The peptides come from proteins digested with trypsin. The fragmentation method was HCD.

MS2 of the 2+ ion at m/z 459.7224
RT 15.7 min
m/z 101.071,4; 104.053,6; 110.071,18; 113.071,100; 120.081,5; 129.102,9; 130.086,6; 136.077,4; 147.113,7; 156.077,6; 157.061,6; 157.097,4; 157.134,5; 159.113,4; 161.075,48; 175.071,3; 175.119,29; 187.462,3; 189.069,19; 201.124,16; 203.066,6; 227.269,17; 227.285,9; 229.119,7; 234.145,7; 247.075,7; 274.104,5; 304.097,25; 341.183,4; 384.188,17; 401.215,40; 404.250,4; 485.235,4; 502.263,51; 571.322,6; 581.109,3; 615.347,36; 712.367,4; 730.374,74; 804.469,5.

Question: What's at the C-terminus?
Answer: Arginine (R)

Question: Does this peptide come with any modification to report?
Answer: No modification to report.

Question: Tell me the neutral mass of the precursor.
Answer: 917.430 Da [(m/z − 1.00728) × 2].

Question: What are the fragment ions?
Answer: 175.12 (y1 +R), 401.22 (y3 +PE), 502.26 (y4 +T), 615.35 (y5 +I), 730.37 (y6 +D), 189.07 (b2 +GM), 304.10 (b3 +D), 384.19 (y3-NH3), 485.24 (y4-NH3), 712.37 (y6-H2O), 161.08 (a2), 201.12 (int. DI-CO), 229.12 (int. DI), 247.08 (int. MD), 104.05 (imm M)

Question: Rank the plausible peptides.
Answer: GMDITPER
Chance of being right: 99%
Runners-up: none in contention

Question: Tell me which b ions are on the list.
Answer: b2 and b3.